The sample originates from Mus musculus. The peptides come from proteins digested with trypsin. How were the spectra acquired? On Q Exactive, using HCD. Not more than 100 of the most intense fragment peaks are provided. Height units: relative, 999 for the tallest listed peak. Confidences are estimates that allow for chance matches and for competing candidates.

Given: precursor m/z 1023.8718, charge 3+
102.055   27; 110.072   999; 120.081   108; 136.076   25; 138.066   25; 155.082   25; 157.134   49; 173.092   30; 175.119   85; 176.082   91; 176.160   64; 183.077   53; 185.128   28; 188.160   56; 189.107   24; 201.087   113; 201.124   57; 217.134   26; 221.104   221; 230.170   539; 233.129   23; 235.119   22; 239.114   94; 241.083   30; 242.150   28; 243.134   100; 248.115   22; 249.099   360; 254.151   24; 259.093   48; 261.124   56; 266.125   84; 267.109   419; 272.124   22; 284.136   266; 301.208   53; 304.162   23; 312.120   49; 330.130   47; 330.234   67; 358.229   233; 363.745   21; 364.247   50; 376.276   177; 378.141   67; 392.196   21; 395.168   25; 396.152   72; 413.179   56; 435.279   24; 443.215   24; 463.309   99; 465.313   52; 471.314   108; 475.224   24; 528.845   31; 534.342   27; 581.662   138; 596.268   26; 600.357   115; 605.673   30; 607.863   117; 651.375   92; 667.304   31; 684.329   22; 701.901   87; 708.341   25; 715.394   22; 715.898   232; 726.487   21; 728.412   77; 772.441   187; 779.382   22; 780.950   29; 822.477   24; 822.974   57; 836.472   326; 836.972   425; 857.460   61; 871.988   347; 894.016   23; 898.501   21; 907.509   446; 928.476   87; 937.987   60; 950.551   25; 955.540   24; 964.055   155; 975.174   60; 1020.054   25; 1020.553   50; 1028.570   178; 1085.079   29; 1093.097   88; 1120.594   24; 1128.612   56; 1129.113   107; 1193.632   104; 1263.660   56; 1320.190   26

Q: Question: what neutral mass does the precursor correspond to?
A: It is 3068.594 Da, since (m/z − 1.00728) × 3 gives that value.

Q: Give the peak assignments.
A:
102.055: immonium E
110.072: immonium H
157.134: AL-CO internal
173.092: EA-CO internal
183.077: EA-H2O internal
185.128: AL internal
201.087: EA internal
201.124: SL internal
230.170: cleaved tag
241.083: EE-H2O internal
242.150: LQ internal
243.134: IE internal
259.093: EE internal
267.109: y2-H2O
272.124: AEA internal
312.120: EEA-H2O internal
330.130: EEA internal
330.234: a1
358.229: b1
396.152: y3-H2O
443.215: ALEE internal
471.314: b2
596.268: y5-H2O
600.357: b3
607.863: b6++
651.375: b7++
667.304: y6-H2O
715.898: b8++
728.412: b4
772.441: b9++
836.472: b10++
836.972: b10++ isotope
857.460: b5
871.988: b11++
898.501: b12-H2O++
907.509: b12++
955.540: b13-NH3++
964.055: b13++
1020.054: b14-NH3++
1020.553: b14-NH3++ isotope
1028.570: b14++
1093.097: b15++
1128.612: b16++
1129.113: b16++ isotope
1263.660: b19-NH3++
1320.190: b20-NH3++

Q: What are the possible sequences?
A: [+229.1629]-QIEQEK[+229.1629]SELQAALEEAEASLEHE
Confidence: 90%

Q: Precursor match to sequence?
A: Theoretical m/z = 1023.8591, thus error = +12.4 ppm.